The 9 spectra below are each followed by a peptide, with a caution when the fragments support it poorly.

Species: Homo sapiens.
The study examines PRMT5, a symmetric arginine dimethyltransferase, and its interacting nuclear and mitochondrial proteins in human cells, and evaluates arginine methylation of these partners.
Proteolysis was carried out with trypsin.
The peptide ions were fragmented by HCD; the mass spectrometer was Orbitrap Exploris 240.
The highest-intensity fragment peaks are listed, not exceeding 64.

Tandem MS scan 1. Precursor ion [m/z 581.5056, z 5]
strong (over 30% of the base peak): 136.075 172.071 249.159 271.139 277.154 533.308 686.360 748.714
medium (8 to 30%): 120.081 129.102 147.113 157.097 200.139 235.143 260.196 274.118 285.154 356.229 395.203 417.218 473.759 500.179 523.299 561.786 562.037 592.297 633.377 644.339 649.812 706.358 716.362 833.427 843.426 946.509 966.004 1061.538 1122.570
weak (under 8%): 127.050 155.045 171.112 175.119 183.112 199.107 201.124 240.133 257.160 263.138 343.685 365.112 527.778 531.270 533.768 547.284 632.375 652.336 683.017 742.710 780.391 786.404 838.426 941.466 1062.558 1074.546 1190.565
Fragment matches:
175.119 → y1
395.203 → y3
523.299 → y4
686.360 → y5
343.685 → y5^2
833.427 → y6
417.218 → y6^2
946.509 → y7
473.759 → y7^2
1061.538 → y8
531.270 → y8^2
652.336 → y10^2
838.426 → y13^2
966.004 → y15^2
644.339 → y15^3
716.362 → y17^3
1122.570 → y18^2
748.714 → y18^3
786.404 → y19^3
843.426 → y21^3
277.154 → b2
547.284 → b5
249.159 → a2
129.102 → int VG-28
157.097 → int VG
171.112 → int PT-28
172.071 → int GN
199.107 → int PT
235.143 → int YV-28
263.138 → int YV
271.139 → int VGN
285.154 → int GNL
120.081 → F immonium
136.075 → Y immonium
Proposed peptide: IYVGNLPTDVREKDLEDLFYKYGR (0.99)
Mods: none
Theoretical neutral mass: 2902.4865 Da
Share of listed intensity explained: 73%
Taxon: Homo sapiens

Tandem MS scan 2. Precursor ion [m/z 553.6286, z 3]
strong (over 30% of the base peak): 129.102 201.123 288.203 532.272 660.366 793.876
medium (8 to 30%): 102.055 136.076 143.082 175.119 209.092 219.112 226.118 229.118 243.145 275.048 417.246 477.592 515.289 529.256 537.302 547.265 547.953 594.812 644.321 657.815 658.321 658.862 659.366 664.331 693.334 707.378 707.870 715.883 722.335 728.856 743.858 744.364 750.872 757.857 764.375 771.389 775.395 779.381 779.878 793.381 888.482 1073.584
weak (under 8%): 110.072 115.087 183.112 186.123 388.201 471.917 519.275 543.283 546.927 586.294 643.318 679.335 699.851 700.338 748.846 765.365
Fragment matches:
175.119 → y1
288.203 → y2
417.246 → y3
532.272 → y4
660.366 → y5
775.395 → y6
388.201 → y6^2
888.482 → y7
1073.584 → y9
537.302 → y9^2
594.812 → y10^2
658.862 → y11^2
715.883 → y12^2
477.592 → y12^3
515.289 → y13^3
229.118 → b2
707.378 → y12-17^2
201.123 → a2
547.953 → prec-17^3
186.123 → int GK
243.145 → int NK
102.055 → E immonium
659.366 → y11^2+i
Proposed peptide: DLNKDGKLDKDEIR (0.99)
Mods: none
Theoretical neutral mass: 1657.8635 Da
Share of listed intensity explained: 50%
Taxon: Homo sapiens

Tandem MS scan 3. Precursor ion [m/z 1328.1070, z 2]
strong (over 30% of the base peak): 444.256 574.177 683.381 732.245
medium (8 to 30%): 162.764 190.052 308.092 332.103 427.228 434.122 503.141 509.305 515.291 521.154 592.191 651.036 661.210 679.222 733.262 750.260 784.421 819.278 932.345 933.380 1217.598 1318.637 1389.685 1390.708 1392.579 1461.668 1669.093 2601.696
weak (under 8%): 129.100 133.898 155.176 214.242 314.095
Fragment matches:
444.256 → y4
515.291 → y5
683.381 → y7
784.421 → y8
1217.598 → y13
1389.685 → y15
190.052 → b1
434.122 → b3
521.154 → b4
592.191 → b5
679.222 → b6
750.260 → b7
427.228 → y4-17
503.141 → b4-18
574.177 → b5-18
661.210 → b6-18
732.245 → b7-18
819.278 → b8-18
Proposed peptide: (+42.01)-M(+15.99)EDSASASLSSAAATGTSTSTPAAPTAR (0.90)
Mods: acetylation on the N-terminus and oxidation on M1
Theoretical neutral mass: 2654.1977 Da
Share of listed intensity explained: 71%
Taxon: Homo sapiens

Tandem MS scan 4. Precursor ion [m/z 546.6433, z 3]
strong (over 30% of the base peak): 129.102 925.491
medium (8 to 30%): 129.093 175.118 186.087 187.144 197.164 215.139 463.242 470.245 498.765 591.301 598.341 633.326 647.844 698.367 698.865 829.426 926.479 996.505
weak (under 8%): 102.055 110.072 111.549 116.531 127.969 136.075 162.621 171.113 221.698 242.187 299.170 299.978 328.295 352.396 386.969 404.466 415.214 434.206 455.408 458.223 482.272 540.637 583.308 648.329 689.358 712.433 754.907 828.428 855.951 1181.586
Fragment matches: no assignments
Proposed peptide: none found

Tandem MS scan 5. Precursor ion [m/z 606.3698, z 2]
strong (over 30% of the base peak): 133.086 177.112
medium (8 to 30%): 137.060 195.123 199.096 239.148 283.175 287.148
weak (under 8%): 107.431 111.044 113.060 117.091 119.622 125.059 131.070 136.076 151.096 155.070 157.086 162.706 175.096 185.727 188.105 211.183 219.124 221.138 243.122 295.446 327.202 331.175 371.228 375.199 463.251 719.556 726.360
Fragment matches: no assignments
Proposed peptide: no peptide assigned

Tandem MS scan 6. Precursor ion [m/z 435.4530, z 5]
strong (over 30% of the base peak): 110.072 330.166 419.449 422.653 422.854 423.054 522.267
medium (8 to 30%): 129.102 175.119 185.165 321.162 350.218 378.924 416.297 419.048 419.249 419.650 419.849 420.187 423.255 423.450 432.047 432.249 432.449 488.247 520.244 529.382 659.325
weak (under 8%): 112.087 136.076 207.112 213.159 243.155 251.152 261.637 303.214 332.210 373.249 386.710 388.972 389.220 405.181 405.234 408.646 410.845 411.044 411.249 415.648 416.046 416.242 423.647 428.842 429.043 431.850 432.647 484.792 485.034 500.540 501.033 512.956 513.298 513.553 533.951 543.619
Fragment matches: no assignments
Proposed peptide: no confident match

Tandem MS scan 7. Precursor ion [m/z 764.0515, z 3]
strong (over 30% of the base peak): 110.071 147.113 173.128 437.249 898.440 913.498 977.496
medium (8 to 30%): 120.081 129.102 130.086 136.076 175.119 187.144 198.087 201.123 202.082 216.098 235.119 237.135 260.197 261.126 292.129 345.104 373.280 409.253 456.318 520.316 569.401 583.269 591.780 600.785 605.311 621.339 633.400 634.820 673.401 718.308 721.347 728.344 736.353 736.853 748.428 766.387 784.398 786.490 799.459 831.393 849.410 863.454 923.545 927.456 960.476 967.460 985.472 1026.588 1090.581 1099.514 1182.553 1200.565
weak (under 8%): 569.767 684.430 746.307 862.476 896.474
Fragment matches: no assignments
Proposed peptide: unidentified

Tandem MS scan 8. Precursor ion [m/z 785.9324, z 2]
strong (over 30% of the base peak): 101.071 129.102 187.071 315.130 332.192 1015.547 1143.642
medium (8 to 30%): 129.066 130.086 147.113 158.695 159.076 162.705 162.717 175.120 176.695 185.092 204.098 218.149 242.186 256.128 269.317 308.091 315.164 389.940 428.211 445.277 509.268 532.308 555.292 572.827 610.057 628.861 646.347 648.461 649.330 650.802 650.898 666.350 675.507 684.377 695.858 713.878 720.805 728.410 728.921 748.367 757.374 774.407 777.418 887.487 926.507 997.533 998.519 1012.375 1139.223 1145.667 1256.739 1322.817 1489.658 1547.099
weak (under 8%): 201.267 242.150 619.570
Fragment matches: no assignments
Proposed peptide: no peptide assigned

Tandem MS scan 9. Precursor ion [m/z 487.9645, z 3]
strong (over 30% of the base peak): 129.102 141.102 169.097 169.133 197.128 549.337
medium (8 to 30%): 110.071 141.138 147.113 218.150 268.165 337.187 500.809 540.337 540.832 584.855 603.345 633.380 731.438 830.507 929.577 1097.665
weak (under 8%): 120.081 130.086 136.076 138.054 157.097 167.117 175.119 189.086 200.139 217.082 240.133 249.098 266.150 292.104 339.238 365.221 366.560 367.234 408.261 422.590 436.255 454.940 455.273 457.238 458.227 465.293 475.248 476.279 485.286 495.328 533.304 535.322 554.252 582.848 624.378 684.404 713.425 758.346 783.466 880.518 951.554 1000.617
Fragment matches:
147.113 → y1
218.150 → y2
929.577 → y9
465.293 → y9^2
1000.617 → y10
500.809 → y10^2
1097.665 → y11
549.337 → y11^2
366.560 → y11^3
268.165 → b2
365.221 → b3
533.304 → b5
129.102 → y1-18
130.086 → y1-17
200.139 → y2-18
731.438 → prec^2
266.150 → int PPA
Proposed peptide: K(+42.01)PPPALPPPPPLAK (0.55)